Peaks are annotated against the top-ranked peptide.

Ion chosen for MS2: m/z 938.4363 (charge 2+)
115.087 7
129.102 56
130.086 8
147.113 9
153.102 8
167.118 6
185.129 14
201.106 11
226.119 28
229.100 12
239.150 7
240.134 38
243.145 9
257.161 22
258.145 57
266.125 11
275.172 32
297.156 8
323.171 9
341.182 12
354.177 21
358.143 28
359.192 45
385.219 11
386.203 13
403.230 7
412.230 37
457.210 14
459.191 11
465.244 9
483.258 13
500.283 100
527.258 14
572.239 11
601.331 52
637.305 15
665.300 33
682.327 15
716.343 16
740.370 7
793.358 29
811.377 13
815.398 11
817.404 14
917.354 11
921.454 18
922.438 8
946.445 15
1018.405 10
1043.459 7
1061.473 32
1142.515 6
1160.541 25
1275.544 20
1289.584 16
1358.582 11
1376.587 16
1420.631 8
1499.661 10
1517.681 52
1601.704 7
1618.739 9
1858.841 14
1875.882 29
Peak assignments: 147.113 [y1]; 275.172 [y2]; 403.230 [y3]; 500.283 [y4]; 601.331 [y5]; 817.404 [y7]; 946.445 [y8]; 1061.473 [y9]; 1160.541 [y10]; 1289.584 [y11]; 1420.631 [y12]; 1517.681 [y13]; 1618.739 [y14]; 258.145 [b2]; 359.192 [b3]; 815.398 [b7]; 1275.544 [b11]; 1376.587 [b12]; 1601.704 [b14]; 129.102 [y1-H2O]; 130.086 [y1-NH3]; 257.161 [y2-H2O]; 385.219 [y3-H2O]; 386.203 [y3-NH3]; 483.258 [y4-NH3]; 1043.459 [y9-H2O]; 1499.661 [y13-H2O]; 240.134 [b2-H2O]; 341.182 [b3-H2O]; 1358.582 [b12-H2O]; 201.106 [internal PM-CO]; 226.119 [internal PQ]; 229.100 [internal PM]; 354.177 [internal PQQ]; 358.143 [internal PME]; 457.210 [internal PMEV]; 459.191 [internal ETPM]; 572.239 [internal PMEVD]
Leading candidate: KETPMEVDETDTPQQK
How sure: 99%
Chemical formula: C77H126N20O32S
Calculated monoisotopic mass: 1874.8568 Da
Cleavages seen: 13 of 15
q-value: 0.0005
Precursor neutral mass: 1874.858 Da
Order not shown by the fragments: K1-E2, T10-D11

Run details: The study covers Spodoptera frugiperda and Trichoplusia ni. Sample conditions: strain: Sf21; material: cells; extract: tryptic peptides, high pH reversed-phase prefractionated; method: MaxQuant Andromeda peak list, HCD FTMS. Proteins were cut into peptides with trypsin. Processing: isotope clusters collapsed and converted to charge 1; other peaks left as measured.